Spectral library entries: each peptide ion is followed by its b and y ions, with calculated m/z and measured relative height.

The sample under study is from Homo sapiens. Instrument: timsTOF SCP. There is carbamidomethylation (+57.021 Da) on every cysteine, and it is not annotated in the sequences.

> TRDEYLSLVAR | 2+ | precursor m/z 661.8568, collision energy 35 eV
373.183:45% "b3";
502.226:67% "b4";
658.425:22% "y6";
778.373:56% "b6";
821.488:76% "y7";
865.405:28% "b7";
950.531:100% "y8";
1065.557:45% "y9"

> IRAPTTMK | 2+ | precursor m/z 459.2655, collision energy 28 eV
278.153:33% "y2";
341.230:42% "b3";
379.201:47% "y3";
438.282:33% "b4";
539.330:40% "b5";
640.378:100% "b6";
648.339:43% "y6";
771.418:30% "b7"

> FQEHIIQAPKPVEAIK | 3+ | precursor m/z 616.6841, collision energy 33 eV
260.197:26% "y2";
276.134:47% "b2";
328.703:2% "y6++";
331.234:30% "y3";
384.706:26% "b6++";
392.750:24% "y7++";
405.177:26% "b3";
441.276:40% "y8++";
448.735:17% "b7++";
460.277:24% "y4";
476.795:28% "y9++";
484.253:33% "b8++";
532.780:23% "b9++";
540.824:33% "y10++";
542.236:48% "b4";
559.345:24% "y5";
596.827:18% "b10++";
597.366:50% "y11++";
645.354:36% "b11++";
653.908:40% "y12++";
655.320:67% "b5";
656.398:72% "y6";
694.888:15% "b12++";
722.438:25% "y13++";
759.409:39% "b13++";
768.404:42% "b6";
784.493:31% "y7";
786.959:100% "y14++";
794.928:41% "b14++";
850.988:17% "y15++";
851.470:29% "b15++";
881.545:76% "y8";
896.462:33% "b7";
952.583:33% "y9";
967.500:60% "b8";
1064.552:15% "b9";
1080.641:20% "y10";
1193.725:17% "y11";
1306.809:9% "y12";
1388.769:13% "b12"

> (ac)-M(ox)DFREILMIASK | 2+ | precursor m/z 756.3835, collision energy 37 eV
234.145:57% "y2";
305.182:77% "y3";
418.266:10% "y4";
452.149:100% "b3";
549.307:70% "y5";
608.250:61% "b4";
662.391:68% "y6";
737.292:65% "b5";
775.475:20% "y7";
850.376:37% "b6";
963.460:99% "b7";
1094.501:33% "b8";
1278.622:60% "b10"

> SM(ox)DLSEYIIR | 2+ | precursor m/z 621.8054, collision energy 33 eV
288.203:70% "y2";
350.102:89% "b3";
401.287:72% "y3";
463.186:56% "b4";
550.218:54% "b5";
564.350:66% "y4";
679.260:57% "b6";
693.393:70% "y5";
780.425:100% "y6";
893.509:75% "y7";
1008.536:54% "y8"

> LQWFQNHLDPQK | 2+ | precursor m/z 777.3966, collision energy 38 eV
372.224:100% "y3";
428.229:82% "b3";
487.251:98% "y4";
575.298:33% "b4";
600.335:59% "y5";
703.356:79% "b5";
737.394:65% "y6";
851.437:83% "y7";
979.496:82% "y8";
1067.542:48% "b8";
1126.564:48% "y9";
1182.569:46% "b9";
1312.643:67% "y10";
1407.680:40% "b11"

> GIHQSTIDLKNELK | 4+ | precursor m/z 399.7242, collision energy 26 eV
389.239:76% "y3";
430.248:100% "y7++";
436.230:65% "b4";
537.314:48% "y9++";
624.310:84% "b6";
631.377:60% "y5";
859.488:44% "y7"